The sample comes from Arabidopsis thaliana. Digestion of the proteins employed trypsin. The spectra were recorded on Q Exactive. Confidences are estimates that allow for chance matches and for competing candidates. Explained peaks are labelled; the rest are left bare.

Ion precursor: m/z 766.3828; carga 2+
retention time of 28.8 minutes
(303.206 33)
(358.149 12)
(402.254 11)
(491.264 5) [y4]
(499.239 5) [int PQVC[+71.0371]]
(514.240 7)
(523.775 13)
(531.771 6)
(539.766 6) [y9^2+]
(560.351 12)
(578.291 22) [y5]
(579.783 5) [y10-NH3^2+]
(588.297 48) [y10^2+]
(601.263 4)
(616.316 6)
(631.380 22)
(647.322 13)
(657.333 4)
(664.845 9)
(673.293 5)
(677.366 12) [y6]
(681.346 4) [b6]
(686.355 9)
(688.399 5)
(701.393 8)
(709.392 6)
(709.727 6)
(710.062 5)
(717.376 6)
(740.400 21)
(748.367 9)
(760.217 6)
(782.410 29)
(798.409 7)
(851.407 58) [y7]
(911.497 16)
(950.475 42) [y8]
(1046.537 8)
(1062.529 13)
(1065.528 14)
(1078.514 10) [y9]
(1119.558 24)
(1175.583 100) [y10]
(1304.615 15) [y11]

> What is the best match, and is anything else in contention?
LNEPQVC[+71.0371]VSTTNR
Probability: 90%

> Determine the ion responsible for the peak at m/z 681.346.
Peak at m/z 681.346, assigned b6: the first 6 residues (LNEPQV), charge 1+.

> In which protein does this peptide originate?
3-isopropylmalate dehydratase large subunit, chloroplastic (IIL1, Q94AR8), residues 459 to 471; number of other genes with the same peptide: 3.

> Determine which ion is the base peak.
m/z: 1175.583 | Ion: y10 | Description: the last 10 residues (PQVCVSTTNR), charge 1+